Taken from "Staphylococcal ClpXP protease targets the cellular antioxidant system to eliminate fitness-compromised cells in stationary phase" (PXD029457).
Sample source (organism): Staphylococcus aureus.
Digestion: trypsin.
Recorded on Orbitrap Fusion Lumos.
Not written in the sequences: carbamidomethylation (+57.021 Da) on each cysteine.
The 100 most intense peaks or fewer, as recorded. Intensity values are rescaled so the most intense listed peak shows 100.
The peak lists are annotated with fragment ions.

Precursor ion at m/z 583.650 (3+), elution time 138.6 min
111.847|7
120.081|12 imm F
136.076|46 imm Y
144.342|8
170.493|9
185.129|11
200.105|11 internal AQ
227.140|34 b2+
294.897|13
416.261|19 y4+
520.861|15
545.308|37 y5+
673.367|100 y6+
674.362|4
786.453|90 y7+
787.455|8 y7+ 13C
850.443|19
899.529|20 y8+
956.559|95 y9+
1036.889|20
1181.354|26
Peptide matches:
#1 (+42.01)-ALYGFAQGLIQEAGIR | fairly confident
Monoisotopic mass: 1747.9257 Da
Share of listed intensity explained: 78%
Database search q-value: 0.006
Residues the ladder does not order: A1-L2, Y3-Q7, A13-R16